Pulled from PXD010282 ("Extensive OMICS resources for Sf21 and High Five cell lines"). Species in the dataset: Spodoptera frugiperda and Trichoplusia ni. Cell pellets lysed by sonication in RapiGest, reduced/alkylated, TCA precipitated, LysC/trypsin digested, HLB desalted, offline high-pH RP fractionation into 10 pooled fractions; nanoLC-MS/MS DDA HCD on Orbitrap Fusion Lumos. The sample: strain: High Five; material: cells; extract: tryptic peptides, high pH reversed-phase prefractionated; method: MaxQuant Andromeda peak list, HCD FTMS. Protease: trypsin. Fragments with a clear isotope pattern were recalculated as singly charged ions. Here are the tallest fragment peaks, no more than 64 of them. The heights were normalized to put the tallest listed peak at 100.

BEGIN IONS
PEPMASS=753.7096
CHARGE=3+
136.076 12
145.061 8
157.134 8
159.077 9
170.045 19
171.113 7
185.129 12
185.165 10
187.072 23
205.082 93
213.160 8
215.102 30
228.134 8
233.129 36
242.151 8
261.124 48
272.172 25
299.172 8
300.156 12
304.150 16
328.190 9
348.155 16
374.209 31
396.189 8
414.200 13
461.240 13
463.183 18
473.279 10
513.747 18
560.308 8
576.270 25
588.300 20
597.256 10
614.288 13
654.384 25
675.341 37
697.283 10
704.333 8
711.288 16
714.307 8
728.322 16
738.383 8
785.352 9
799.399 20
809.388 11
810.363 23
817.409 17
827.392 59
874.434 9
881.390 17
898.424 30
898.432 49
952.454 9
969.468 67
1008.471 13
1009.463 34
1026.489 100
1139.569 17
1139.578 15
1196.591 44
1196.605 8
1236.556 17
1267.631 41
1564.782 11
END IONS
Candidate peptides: {"LADANEGGVAAGLGALDSPYLVDA": "99%"}
Elemental formula: C98H155N25O36
Error: +0.1 ppm
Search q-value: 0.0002
From protein: Glutathione synthetase (LOC113494305, A0A7E5VJC9)
Protein positions: 470-493
Organism: Trichoplusia ni
Neutral mass: 2258.107 Da
Order not fixed by the main ion series: L1-A2, A4-E6, L16-L21, D23-A24
Ion assignments: 136.076 is imm(Y) | 157.134 is a2 | 171.113 is int VA | 185.129 is b2 | 185.165 is int LV-28 | 187.072 is y2-18 | 205.082 is y2 | 213.160 is int LV | 215.102 is int VD | 228.134 is int GVA | 233.129 is int PY-28 | 242.151 is int VAA | 261.124 is int PY | 299.172 is int GVAA | 300.156 is b3 | 304.150 is y3 | 328.190 is int LVD | 348.155 is int SPY | 374.209 is int PYL | 461.240 is int SPYL | 463.183 is int DSPY | 473.279 is int PYLV | 588.300 is int PYLVD | 597.256 is b6-17 | 614.288 is b6 | 711.288 is b8-17 | 728.322 is b8 | 799.399 is a9 | 809.388 is b9-18 | 810.363 is b9-17 | 827.392 is b9 | 881.390 is b10-17 | 898.424 is b10 | 969.468 is b11 | 1008.471 is b12-18 | 1009.463 is b12-17 | 1026.489 is b12 | 1139.569 is b13 | 1196.591 is b14 | 1267.631 is b15 | 1564.782 is b18-18